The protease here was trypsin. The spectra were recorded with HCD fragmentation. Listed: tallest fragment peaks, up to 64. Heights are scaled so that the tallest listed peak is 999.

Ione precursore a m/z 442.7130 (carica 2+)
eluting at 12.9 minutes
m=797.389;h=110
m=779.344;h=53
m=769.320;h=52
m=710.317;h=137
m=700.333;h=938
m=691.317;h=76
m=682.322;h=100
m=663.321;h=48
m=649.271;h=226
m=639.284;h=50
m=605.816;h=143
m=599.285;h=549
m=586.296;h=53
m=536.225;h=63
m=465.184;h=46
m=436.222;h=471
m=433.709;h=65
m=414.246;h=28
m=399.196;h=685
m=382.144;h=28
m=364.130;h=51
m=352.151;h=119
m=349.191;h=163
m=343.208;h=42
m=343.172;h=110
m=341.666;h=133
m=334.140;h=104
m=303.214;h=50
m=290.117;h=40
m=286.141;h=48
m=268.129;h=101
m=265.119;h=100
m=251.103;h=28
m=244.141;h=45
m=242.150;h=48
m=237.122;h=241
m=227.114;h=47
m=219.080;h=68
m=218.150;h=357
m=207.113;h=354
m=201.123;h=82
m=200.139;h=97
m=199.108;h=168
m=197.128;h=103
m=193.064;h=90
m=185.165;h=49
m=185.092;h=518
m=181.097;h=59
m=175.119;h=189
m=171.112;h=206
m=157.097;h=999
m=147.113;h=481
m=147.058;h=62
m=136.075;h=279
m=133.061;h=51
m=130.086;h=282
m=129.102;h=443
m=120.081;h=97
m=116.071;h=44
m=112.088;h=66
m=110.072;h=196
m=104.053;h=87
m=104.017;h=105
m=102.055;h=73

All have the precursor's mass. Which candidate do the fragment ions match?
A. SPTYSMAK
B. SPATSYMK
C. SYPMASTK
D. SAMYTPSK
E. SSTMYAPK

It is A, SPTYSMAK. b and y ion matches: 10 for A, 5 for B, 4 for C, 4 for D and 3 for E.

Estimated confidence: 99%
Peak annotations: 104.05 Imm-M; 129.10 y1-H2O; 130.09 y1-NH3; 136.08 Imm-Y; 147.11 y1; 157.10 a2; 171.11 int PT-CO; 181.10 int PT-H2O; 185.09 b2; 199.11 int PT; 200.14 y2-H2O; 201.12 y2-NH3; 218.15 y2; 219.08 int SM; 237.12 int TY-CO; 251.10 int YS; 265.12 int TY; 268.13 b3-H2O; 286.14 b3; 290.12 int SMA; 334.14 int TYS-H2O; 341.67 y6-H2O 2+; 349.19 y3; 352.15 int TYS; 364.13 int YSM-H2O; 382.14 int YSM; 399.20 y7 2+; 433.71 precursor-H2O 2+; 436.22 y4; 599.29 y5; 649.27 b6-H2O; 682.32 y6-H2O; 700.33 y6; 797.39 y7